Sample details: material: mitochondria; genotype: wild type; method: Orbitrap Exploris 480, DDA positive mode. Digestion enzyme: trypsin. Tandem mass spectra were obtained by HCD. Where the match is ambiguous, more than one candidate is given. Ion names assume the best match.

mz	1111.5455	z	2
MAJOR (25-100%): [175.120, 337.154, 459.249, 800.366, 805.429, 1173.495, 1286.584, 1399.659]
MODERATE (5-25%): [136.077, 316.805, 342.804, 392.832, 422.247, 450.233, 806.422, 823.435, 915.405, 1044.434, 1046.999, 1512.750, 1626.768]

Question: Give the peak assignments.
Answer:
| m/z | ion |
|---|---|
| 175.120 | y1 +R |
| 459.249 | y3 +FH |
| 800.366 | y6 +PED |
| 915.405 | y7 +D |
| 1044.434 | y8 +E |
| 1173.495 | y9 +E |
| 1286.584 | y10 +I |
| 1399.659 | y11 +L |
| 1512.750 | y12 +L |
| 1626.768 | y13 +N |
| 1046.999 | y17²⁺ |
| 823.435 | b7 |
| 337.154 | b3-H2O |
| 450.233 | b4-H2O |
| 805.429 | b7-H2O |
| 806.422 | b7-NH3 |

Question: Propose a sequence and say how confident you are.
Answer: EPQLQNLLIEEDPEDFHR
Reliability: 99%

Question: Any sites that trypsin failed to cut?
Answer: The peptide contains none.

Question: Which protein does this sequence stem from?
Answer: Small ribosomal subunit protein mS46 (RSM28, Q03430), residues 275 to 292.